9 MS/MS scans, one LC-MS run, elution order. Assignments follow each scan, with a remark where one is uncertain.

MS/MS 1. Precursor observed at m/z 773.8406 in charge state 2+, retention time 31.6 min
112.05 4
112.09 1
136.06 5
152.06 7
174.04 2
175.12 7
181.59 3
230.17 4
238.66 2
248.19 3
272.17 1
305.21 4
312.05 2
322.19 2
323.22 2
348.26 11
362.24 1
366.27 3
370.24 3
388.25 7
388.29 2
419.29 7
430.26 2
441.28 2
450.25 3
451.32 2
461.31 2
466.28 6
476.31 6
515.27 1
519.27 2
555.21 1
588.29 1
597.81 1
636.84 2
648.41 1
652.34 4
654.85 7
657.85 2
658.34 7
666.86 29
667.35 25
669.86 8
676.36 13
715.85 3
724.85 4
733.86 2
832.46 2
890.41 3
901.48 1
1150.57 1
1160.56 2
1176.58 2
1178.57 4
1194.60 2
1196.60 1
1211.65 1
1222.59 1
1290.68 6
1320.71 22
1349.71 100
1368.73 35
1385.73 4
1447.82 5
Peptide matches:
* (+304.21)-RS(+79.97)QSSS(+79.97)QFR - about even
* (+304.21)-RSQSS(+79.97)S(+79.97)QFR - less likely
* (+304.21)-RSQS(+79.97)SS(+79.97)QFR - less likely
From protein: Serine/threonine-protein phosphatase 2A 56 kDa regulatory subunit epsilon isoform (Ppp2r5e, Q61151)
What each peak is (first sequence):
y1: 175.12
tag ion: 305.21
prec-H3PO4²⁺: 724.85
y3: 450.25
y4-H3PO4: 519.27
b5-H3PO4: 832.46
y2: 322.19
b1: 461.31
R-NH3 immonium: 112.09

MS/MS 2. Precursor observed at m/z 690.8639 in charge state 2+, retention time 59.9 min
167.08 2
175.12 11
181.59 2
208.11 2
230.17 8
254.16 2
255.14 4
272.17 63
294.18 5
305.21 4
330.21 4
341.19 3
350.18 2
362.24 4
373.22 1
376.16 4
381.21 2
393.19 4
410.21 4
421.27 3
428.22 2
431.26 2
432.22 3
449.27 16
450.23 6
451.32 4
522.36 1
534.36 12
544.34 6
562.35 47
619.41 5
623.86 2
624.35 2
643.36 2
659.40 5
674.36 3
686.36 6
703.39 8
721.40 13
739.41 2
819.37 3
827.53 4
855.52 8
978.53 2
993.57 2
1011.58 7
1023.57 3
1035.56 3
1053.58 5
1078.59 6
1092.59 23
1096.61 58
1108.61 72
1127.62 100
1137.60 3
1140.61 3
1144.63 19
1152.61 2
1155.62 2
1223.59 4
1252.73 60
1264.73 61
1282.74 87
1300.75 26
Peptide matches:
* (+304.21)-GSLPPVSS(+79.97)PR - almost certain
Modified residues: a TMTpro tag on the N-terminus and phosphorylation on S8 | Intensity explained: 27% | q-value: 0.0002 | From protein: Multiple PDZ domain protein (Mpdz, Q8VBX6)
What each peak is:
y2: 272.17
b3: 562.35
b2: 449.27
y7-H3PO4: 721.40
a3: 534.36
y1: 175.12
b6: 855.52
b8-H3PO4: 1011.58
b3-H2O: 544.34
internal PPV: 294.18
b4: 659.40
y2-NH3: 255.14
b1: 362.24
a6: 827.53
tag ion: 305.21
y7: 819.37
a2: 421.27
y3-H3PO4: 341.19
y4-H3PO4: 428.22
y6-H3PO4: 624.35
b2-H2O: 431.26
y2-H2O: 254.16
internal PPVS: 381.21

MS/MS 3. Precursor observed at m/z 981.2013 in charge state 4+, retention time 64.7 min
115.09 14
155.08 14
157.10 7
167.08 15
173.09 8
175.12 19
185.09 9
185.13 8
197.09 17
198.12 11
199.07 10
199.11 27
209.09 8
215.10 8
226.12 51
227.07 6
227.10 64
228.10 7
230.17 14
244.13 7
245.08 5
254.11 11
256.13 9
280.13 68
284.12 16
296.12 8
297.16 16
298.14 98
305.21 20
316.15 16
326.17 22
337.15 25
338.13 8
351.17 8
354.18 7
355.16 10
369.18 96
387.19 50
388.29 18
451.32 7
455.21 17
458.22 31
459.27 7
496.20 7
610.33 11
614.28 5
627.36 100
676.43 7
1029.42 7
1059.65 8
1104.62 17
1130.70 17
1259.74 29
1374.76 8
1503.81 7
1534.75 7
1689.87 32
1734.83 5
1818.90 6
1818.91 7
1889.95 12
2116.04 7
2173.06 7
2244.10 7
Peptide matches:
* (+42.01)-ATTAASSAS(+79.97)EPEVEPQAGPEAEGEEDEAK(+304.21)PAGVQR - about even
* (+42.01)-ATTAASS(+79.97)ASEPEVEPQAGPEAEGEEDEAK(+304.21)PAGVQR - about even
* (+42.01)-ATTAAS(+79.97)SASEPEVEPQAGPEAEGEEDEAK(+304.21)PAGVQR - less likely
From protein: Spliceosome associated factor 3, U4/U6 recycling protein (Sart3, Q9JLI8)
What each peak is (first sequence):
y6: 627.36
b3-H2O: 298.14
b4-H2O: 369.18
internal EP: 227.10
internal PQ: 226.12
b4: 387.19
y13: 1689.87
b5: 458.22
y9: 1259.74
internal EP-CO: 199.11
internal EPQ-H2O: 337.15
internal PEV: 326.17
tag ion: 305.21
y1: 175.12
b2-H2O: 197.09
internal EPEV: 455.21
y8: 1130.70
internal PQA: 297.16
internal GPE: 284.12
b3: 316.15
internal GP: 155.08
y15: 1889.95
internal PQ-CO: 198.12
y6-NH3: 610.33
internal EPQ: 355.16
internal EP-H2O: 209.09
b2: 215.10
y7: 1059.65
y10: 1374.76
internal TA: 173.09
y4: 459.27
y14: 1818.91
internal PQAG: 354.18
y19: 2244.10
y17: 2116.04
y18: 2173.06
internal TAA: 244.13
y11: 1503.81
internal GV: 157.10
internal ED-H2O: 227.07
internal ED: 245.08
b7-H2O: 614.28

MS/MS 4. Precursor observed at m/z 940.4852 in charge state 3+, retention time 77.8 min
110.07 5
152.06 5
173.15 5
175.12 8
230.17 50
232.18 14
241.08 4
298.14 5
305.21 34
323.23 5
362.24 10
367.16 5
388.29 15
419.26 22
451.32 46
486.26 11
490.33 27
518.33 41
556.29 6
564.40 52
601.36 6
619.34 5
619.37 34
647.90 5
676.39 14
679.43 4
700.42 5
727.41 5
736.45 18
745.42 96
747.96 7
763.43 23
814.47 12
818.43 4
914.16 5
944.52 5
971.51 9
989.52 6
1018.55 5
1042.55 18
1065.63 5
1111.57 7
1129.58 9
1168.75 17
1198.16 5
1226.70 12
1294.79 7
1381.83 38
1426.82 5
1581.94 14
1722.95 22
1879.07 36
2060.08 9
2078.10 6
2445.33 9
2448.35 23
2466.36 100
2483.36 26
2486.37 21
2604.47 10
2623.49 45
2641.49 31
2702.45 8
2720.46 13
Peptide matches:
* (+304.21)-GGVTGS(+79.97)PEASISGS(+79.97)K(+304.21)GDLK(+304.21) - highly likely
Modified residues: a TMTpro tag on the N-terminus, phosphorylation on S6, phosphorylation on S14, a TMTpro tag on K15 and a TMTpro tag on K19 | Intensity explained: 50% | From protein: AHNAK nucleoprotein (Ahnak, E9Q616)
What each peak is:
b6-H3PO4: 745.42
y2: 564.40
y1: 451.32
b3: 518.33
y8-H3PO4: 1381.83
y13-H3PO4: 1879.07
b4: 619.37
tag ion: 305.21
a3: 490.33
b2: 419.26
b9-H3PO4: 1042.55
y4: 736.45
y5: 1168.75
b5: 676.39
y10-H3PO4: 1581.94
b1: 362.24
b8-H3PO4: 971.51
b10-H3PO4: 1129.58
y7-H3PO4: 1294.79
y9-H3PO4²⁺: 747.96
b4-H2O: 601.36
y7-H3PO4²⁺: 647.90
internal PEA: 298.14
y3: 679.43

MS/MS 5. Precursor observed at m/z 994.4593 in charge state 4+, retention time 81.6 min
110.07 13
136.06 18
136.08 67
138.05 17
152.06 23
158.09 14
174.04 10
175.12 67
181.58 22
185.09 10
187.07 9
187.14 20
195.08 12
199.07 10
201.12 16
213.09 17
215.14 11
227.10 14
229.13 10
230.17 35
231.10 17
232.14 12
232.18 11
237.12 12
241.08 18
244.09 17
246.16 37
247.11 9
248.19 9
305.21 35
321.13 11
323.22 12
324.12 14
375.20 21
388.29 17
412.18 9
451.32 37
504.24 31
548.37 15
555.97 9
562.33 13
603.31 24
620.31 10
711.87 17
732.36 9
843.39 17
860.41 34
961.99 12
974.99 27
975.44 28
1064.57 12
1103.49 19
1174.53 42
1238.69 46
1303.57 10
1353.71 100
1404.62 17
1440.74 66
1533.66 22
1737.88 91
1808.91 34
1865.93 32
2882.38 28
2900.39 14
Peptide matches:
* (+304.21)-K(+304.21)QEEDDSLS(+79.97)DAGTYTIETEAQDQEVEEAR - about even
* (+304.21)-K(+304.21)QEEDDS(+79.97)LSDAGTYTIETEAQDQEVEEAR - less likely
* (+304.21)-K(+304.21)QEEDDSLSDAGT(+79.97)YTIETEAQDQEVEEAR - less likely
* (+304.21)-K(+304.21)QEEDDSLSDAGTYT(+79.97)IETEAQDQEVEEAR - less likely
From protein: Centrosomal protein of 170 kDa protein B (Cep170b, Q80U49)
What each peak is (first sequence):
b6: 1353.71
b10-H3PO4: 1737.88
Y immonium: 136.08
y1: 175.12
b7: 1440.74
b5: 1238.69
y10: 1174.53
y2: 246.16
tag ion: 305.21
b11-H3PO4: 1808.91
y7: 860.41
b12-H3PO4: 1865.93
y4: 504.24
y8: 975.44
y5: 603.31
y13: 1533.66
y3: 375.20
internal TI-CO: 187.14
y9: 1103.49
internal ET: 231.10
y12: 1404.62
y7-NH3: 843.39
internal ET-H2O: 213.09
b7-H2O²⁺: 711.87
internal QD: 244.09
internal SL: 201.12
y1-NH3: 158.09
b4²⁺: 562.33
internal TI: 215.14
y11: 1303.57
y2-NH3: 229.13
internal DA: 187.07
y6: 732.36

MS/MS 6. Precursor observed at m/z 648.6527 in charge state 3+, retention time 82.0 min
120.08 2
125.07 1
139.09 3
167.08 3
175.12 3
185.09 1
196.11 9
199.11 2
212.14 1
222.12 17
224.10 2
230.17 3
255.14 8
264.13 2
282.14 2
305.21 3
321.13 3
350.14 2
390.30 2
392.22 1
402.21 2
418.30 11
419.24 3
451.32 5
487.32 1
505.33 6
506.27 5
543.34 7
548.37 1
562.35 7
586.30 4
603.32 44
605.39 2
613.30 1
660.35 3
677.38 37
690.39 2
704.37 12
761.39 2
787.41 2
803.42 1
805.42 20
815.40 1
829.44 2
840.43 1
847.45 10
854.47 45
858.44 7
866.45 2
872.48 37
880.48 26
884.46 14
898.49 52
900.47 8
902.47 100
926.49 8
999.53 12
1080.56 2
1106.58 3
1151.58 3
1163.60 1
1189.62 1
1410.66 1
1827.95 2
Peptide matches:
* (+304.21)-LSGDTS(+79.97)PPTTPSFPR - highly likely
Modified residues: a TMTpro tag on the N-terminus and phosphorylation on S6 | Intensity explained: 53% | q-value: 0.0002 | From protein: Lethal(3)malignant brain tumor-like protein 3 (L3mbtl3, Q8BLB7)
What each peak is:
y8: 902.47
y5: 603.32
b4: 677.38
y7: 805.42
y8-H2O: 884.46
y9: 999.53
y6: 704.37
b1: 418.30
b6-H3PO4: 847.45
y2-NH3: 255.14
b3: 562.35
b2: 505.33
y4: 506.27
y5-NH3: 586.30
y1: 175.12
tag ion: 305.21
y3: 419.24
internal PS-H2O: 167.08
F immonium: 120.08
a1: 390.30
internal PT: 199.11
y7-H2O: 787.41
y3-NH3: 402.21
b2-H2O: 487.32
internal PS: 185.09

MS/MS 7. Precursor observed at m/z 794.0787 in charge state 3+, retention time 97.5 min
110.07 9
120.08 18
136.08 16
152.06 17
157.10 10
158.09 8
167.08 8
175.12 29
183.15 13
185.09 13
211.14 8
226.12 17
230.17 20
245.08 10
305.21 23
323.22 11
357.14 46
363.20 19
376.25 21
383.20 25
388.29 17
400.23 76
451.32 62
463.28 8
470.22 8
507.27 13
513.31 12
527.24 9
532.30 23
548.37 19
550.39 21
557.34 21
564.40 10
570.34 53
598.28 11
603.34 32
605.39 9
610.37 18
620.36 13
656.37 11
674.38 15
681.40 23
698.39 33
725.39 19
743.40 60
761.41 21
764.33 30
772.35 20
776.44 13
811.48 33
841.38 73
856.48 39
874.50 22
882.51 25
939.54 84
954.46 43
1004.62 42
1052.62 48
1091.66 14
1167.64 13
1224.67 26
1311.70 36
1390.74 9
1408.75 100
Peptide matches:
* (+304.21)-ASS(+79.97)AASLPSGDLGALQGLPQR - highly likely
Modified residues: a TMTpro tag on the N-terminus and phosphorylation on S3 | Intensity explained: 63% | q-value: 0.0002 | From protein: Rho GTPase-activating protein 23 (Arhgap23, Q69ZH9)
What each peak is:
y14: 1408.75
y9: 939.54
y3: 400.23
b6-H2O: 841.38
y5: 570.34
y10: 1052.62
internal PSGD: 357.14
b7-H2O: 954.46
y13: 1311.70
y7: 811.48
y6: 698.39
b4-H3PO4: 603.34
y1: 175.12
y12: 1224.67
y3-NH3: 383.20
y8: 882.51
tag ion: 305.21
b3-H3PO4: 532.30
b7-H3PO4: 874.50
b1: 376.25
b5: 772.35
internal PQ: 226.12
b5-H3PO4: 674.38
internal LP-CO: 183.15
y11: 1167.64
internal PS: 185.09
y4: 513.31
internal PS-CO: 157.10
y14-H2O: 1390.74
internal PSGDLG: 527.24
b2: 463.28
y1-NH3: 158.09
internal PS-H2O: 167.08
internal LP: 211.14
internal PSGDL: 470.22

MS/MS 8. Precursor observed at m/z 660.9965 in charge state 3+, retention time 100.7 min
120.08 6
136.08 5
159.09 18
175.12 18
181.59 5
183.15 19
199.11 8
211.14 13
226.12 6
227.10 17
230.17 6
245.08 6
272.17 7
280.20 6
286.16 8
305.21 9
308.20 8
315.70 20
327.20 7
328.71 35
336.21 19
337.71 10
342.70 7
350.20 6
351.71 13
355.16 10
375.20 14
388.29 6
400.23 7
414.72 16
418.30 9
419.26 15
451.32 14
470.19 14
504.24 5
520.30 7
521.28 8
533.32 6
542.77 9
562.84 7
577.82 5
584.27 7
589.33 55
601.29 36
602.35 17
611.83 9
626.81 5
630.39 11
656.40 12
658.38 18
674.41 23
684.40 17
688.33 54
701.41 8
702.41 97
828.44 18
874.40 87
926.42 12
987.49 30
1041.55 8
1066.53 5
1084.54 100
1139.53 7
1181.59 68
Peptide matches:
* (+304.21)-NTS(+79.97)LPPLWSPEAER - almost certain
Modified residues: a TMTpro tag on the N-terminus and phosphorylation on S3 | Intensity explained: 61% | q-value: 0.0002 | From protein: Nuclear pore complex protein Nup153 (Nup153, E9Q3G8)
What each peak is:
y9: 1084.54
b4-H3PO4: 702.41
y7: 874.40
y10: 1181.59
b3-H3PO4: 589.33
y6: 688.33
y5: 601.29
y8: 987.49
internal LP-CO: 183.15
y1: 175.12
W immonium: 159.09
internal PE: 227.10
b1: 419.26
y3: 375.20
internal LP: 211.14
y9²⁺: 542.77
tag ion: 305.21
internal LPP: 308.20
internal PE-CO: 199.11
b2: 520.30
y5-NH3: 584.27
y9-H2O: 1066.53
y4: 504.24

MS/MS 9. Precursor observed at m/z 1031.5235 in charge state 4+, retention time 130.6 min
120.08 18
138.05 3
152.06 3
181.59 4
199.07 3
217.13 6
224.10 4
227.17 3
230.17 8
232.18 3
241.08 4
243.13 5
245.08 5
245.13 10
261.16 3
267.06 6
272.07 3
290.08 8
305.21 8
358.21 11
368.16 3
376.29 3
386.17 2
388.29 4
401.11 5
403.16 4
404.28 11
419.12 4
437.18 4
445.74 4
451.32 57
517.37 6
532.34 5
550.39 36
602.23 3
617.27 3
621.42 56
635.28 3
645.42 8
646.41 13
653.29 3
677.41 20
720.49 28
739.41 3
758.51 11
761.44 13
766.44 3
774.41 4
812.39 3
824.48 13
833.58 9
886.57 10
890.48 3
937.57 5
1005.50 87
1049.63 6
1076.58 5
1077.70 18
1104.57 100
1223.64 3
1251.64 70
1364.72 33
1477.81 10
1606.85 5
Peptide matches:
* (+304.21)-VLEDEDVFLLEEC(+57.02)ELGTPTSPGSGS(+79.97)PFLVAVK(+304.21) - about even
* (+304.21)-VLEDEDVFLLEEC(+57.02)ELGTPTS(+79.97)PGSGSPFLVAVK(+304.21) - about even
* (+304.21)-VLEDEDVFLLEEC(+57.02)ELGTPTSPGS(+79.97)GSPFLVAVK(+304.21) - less likely
From protein: Isoform 4 of Active breakpoint cluster region-related protein (Abr, Q5SSL4-4)
What each peak is (first sequence):
b7: 1104.57
b6: 1005.50
b8: 1251.64
y1: 451.32
y3: 621.42
y2: 550.39
b9: 1364.72
y4: 720.49
F immonium: 120.08
y7: 1077.70
b3: 646.41
b4: 761.44
internal PFL: 358.21
b1: 404.28
internal PF: 245.13
b10: 1477.81
y5: 833.58
internal EC(+57.02): 290.08
tag ion: 305.21
b2: 517.37
internal PF-CO: 217.13
internal LE: 243.13
internal ED: 245.08
b11: 1606.85
a7: 1076.58
internal EEC(+57.02)-H2O: 401.11
internal C(+57.02)EL: 403.16
internal EEC(+57.02): 419.12
a8: 1223.64
b5: 890.48
internal FL: 261.16
y13-H3PO4²⁺: 766.44
internal EC(+57.02)-H2O: 272.07
a1: 376.29
internal LL: 227.17

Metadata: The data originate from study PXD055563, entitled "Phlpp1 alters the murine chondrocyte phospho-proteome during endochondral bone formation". The biological material was derived from Mus musculus. Recorded for this sample: material: chondrocytes; extract: phosphopeptide enriched (Fe-NTA); fraction: 08. Protein digestion was performed with trypsin. The instrument used was Orbitrap Fusion Lumos.